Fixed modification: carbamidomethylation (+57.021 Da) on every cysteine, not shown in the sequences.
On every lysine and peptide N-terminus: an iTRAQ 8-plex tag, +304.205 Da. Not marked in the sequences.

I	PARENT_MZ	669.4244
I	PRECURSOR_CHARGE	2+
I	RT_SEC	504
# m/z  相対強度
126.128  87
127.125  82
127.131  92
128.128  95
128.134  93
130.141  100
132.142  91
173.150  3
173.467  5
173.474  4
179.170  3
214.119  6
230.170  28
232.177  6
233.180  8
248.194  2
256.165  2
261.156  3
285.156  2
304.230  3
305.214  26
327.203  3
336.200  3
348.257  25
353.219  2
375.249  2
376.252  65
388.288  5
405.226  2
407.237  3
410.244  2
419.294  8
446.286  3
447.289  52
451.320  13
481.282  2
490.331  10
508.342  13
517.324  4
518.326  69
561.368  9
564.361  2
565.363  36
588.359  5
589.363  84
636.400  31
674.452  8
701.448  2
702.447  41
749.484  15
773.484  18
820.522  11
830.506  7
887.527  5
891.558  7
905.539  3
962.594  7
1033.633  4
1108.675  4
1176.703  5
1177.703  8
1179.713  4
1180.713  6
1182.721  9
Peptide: AAAALAGGK - secure
Mods: only the fixed ones | Theoretical neutral mass: 1336.8288 Da | Matched intensity: 42% | Backbone bonds with an ion: 8 of 8 | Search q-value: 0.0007
What each peak is: y1 (451.320); y2 (508.342); y3 (565.363); y4 (636.400); y5 (749.484); y5(2+) (375.249); y6 (820.522); y7 (891.558); y7(2+) (446.286); y8 (962.594); b1 (376.252); b2 (447.289); b3 (518.326); b4 (589.363); b5 (702.447); b6 (773.484); b7 (830.506); b8 (887.527); a1 (348.257); a2 (419.294); a3 (490.331); a4 (561.368); a5 (674.452); internal AAA (214.119); internal AAL (256.165); internal AAAL (327.203); tag ion (305.214)

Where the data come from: Sample from Saccharomyces cerevisiae. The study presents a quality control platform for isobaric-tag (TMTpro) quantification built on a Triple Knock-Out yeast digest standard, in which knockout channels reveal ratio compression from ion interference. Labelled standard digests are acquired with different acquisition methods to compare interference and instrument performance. The peptides result from digestion with trypsin. Peptide fragmentation: HCD.